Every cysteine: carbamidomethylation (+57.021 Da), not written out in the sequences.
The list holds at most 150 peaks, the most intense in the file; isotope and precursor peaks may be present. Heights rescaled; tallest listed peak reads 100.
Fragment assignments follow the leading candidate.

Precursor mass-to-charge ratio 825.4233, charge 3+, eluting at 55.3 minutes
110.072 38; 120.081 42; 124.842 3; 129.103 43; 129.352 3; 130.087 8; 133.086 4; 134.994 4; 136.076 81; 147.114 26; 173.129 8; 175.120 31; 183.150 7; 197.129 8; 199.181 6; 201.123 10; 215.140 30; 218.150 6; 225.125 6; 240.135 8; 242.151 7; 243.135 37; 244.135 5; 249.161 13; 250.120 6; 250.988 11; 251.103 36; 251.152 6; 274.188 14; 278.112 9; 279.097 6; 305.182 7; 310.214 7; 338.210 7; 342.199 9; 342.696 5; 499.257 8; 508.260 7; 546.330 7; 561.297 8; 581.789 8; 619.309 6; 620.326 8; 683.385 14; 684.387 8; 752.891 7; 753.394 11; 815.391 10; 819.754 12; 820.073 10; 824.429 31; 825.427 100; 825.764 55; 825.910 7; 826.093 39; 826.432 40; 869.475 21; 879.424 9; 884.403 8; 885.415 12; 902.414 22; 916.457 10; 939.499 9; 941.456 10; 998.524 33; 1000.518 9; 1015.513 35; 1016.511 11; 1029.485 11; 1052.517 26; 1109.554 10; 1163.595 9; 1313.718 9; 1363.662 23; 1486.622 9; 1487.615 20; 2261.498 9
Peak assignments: y1 147.114; y2 218.150; y3 305.182; y5 546.330; y6 683.385; y6 2+ 342.199; y8 869.475; y9 998.524; y20 3+ 753.394; b7 815.391; b8 902.414; b9 1015.513; b9 2+ 508.260; b10 2+ 581.789; b12 1363.662; y1-H2O 129.103; y1-NH3 130.087; y2-NH3 201.123; y16-NH3 2+ 879.424; b8-H2O 884.403; b9-H2O 2+ 499.257; p-NH3 3+ 819.754; p 3+ 825.427; immonium H 110.072; immonium F 120.081; y6 13C 684.387; p 3+ 13C 825.764; p 3+ 13C2 826.093; p 3+ 13C3 826.432; b9 13C 1016.511
Sequence: TDRLDVDSLFSNIESVHQISAK
Match confidence: 99%
Mods: none
Monoisotopic mass: 2473.2449 Da
Bond coverage: 13 of 21
Source protein: Rho guanine nucleotide exchange factor 38 (ARHGEF38, Q9NXL2)
Measured neutral mass: 2473.248 Da

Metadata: The sample under study is from Homo sapiens. The sample was digested using trypsin. Ions fragmented via HCD.